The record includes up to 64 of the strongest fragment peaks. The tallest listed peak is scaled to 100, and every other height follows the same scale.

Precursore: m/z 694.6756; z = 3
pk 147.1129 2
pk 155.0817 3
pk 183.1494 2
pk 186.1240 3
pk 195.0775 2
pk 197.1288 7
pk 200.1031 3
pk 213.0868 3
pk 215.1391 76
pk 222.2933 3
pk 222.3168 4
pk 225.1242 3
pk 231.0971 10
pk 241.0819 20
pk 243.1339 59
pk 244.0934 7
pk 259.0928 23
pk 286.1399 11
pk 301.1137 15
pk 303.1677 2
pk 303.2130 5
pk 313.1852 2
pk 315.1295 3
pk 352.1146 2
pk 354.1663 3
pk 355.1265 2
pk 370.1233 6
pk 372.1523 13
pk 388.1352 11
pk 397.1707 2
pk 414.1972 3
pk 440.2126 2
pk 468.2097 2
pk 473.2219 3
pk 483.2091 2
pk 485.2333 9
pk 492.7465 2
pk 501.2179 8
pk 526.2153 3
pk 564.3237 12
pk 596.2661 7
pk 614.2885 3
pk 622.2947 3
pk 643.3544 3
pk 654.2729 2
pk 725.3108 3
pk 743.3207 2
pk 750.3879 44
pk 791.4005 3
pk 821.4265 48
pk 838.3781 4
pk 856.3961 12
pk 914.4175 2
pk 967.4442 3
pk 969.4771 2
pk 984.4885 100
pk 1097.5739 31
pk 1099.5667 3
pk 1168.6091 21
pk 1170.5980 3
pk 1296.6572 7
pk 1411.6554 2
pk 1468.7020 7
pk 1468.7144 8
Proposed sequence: IEEELGDQAIYAGENFRK
Confidence: 0.99
Molecular formula: C91H140N24O32
Error: -0.8 ppm
Source protein: Enolase (BJF96_g7533, A0A2J8FR21)
Stretches of unproven order: I1-E2, G6-D7, G13-E14, N15-F16
Peak labels: y1 147.1129, internal QA 200.1031, a2 215.1391, b2-H2O 225.1242, internal EE-CO 231.0971, internal EE-H2O 241.0819, b2 243.1339, internal DQ 244.0934, internal EE 259.0928, internal LGD 286.1399, internal GDQ 301.1137, y2 303.2130, internal QAI 313.1852, internal DQA 315.1295, b3-H2O 354.1663, internal EEE-H2O 370.1233, internal GDQA 372.1523, internal EEE 388.1352, internal LGDQ 414.1972, a4 473.2219, b4-H2O 483.2091, y8 2+ 492.7465, b4 501.2179, y4 564.3237, y6 750.3879, y14 2+ 791.4005, y7 821.4265, b8 914.4175, b9-H2O 967.4442, y8 984.4885, y9 1097.5739, y10 1168.6091, y11 1296.6572, y13 1468.7144

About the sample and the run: Species: Verticillium dahliae JR2. Recorded for this sample: strain: JR2; material: mycelium; medium: potato dextrose medium; time: 5 days growth; extract: GFP-Trap pull-down eluate. Proteolytic enzyme: trypsin. The spectra were recorded on Q Exactive HF. Charge deconvolution was applied to those fragments whose charge was readable.